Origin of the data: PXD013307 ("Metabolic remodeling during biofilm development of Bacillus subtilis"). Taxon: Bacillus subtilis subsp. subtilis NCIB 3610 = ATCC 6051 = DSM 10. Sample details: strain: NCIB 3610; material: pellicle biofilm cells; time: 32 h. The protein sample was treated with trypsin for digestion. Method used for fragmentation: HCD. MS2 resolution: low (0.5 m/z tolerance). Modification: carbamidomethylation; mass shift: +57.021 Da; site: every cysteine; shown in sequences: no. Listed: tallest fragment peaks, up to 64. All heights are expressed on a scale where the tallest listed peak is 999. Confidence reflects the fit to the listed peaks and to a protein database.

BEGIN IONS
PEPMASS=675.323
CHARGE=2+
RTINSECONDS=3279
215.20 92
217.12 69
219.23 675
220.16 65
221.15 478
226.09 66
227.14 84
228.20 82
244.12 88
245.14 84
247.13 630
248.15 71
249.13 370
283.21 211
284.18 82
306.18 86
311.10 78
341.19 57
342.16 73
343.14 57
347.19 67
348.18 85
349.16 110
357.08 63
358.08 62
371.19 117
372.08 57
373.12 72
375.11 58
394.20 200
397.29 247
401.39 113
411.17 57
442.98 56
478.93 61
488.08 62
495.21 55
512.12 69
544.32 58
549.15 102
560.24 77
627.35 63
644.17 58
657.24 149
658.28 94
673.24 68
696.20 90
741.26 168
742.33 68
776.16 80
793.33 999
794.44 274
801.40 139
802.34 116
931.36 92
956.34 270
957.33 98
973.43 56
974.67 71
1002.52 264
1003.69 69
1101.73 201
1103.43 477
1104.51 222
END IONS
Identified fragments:
m/z 219.23: a2
m/z 247.13: b2
m/z 306.18: y2
m/z 349.16: y5 2+
m/z 394.20: b3
m/z 397.29: y6 2+
m/z 478.93: y7 2+
m/z 549.15: y4
m/z 696.20: y5
m/z 793.33: y6
m/z 794.44: y6 isotope
m/z 801.40: b6
m/z 956.34: y7
m/z 957.33: y7 isotope
m/z 1103.43: y8
m/z 1104.51: y8 isotope
Suggested sequence: FVFYPFNEMR
Confidence in the match: 0.99
Molecular formula: C66H88N14O15S; Calculated monoisotopic mass: 1348.6274 Da; Bonds covered: 6 of 9; Taxon: Bacillus subtilis; Observed mass: 1348.631 Da; Residues whose order the peaks leave open: F1-V2, N7-E8, M9-R10